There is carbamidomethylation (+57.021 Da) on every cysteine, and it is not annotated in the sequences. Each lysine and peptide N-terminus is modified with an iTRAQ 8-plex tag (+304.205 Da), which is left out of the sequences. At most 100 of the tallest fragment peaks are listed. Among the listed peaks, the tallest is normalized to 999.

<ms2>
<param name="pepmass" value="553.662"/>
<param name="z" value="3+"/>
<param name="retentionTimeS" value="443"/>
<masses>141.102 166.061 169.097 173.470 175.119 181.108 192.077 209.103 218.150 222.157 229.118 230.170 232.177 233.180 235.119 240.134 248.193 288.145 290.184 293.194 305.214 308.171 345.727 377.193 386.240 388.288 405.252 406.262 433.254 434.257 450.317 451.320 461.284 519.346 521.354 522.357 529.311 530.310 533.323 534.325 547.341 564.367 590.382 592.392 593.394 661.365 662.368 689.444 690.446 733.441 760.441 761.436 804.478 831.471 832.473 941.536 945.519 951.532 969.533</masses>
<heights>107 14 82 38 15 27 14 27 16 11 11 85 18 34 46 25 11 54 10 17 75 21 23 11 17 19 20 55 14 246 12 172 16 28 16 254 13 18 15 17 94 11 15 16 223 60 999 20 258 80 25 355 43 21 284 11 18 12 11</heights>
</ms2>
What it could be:
- EIDVAHPAAK (99%)
Molecular formula: C60[13C]14H123N19[15N]2O21 | Matched intensity: 83% | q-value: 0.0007 | Protein match: T-complex protein 1 subunit gamma (CCT3, P39077) | Species: Saccharomyces cerevisiae
Peak identities: 141.102 int PA-CO | 169.097 int PA | 181.108 int AH-CO | 209.103 int AH | 229.118 int ID | 235.119 int HP | 240.134 int PAA | 305.214 tag ion | 308.171 int VAH | 345.727 y4(2+) | 377.193 int AHPA | 406.262 a1 | 434.257 b1 | 451.320 y1 | 519.346 a2 | 522.357 y2 | 547.341 b2 | 593.394 y3 | 662.368 b3 | 690.446 y4 | 733.441 a4 | 761.436 b4 | 804.478 a5 | 832.473 b5 | 941.536 a6 | 969.533 b6

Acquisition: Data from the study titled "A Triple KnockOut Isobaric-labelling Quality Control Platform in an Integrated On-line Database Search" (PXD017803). The sample was sourced from Saccharomyces cerevisiae. Protease: trypsin. Frag. method: HCD.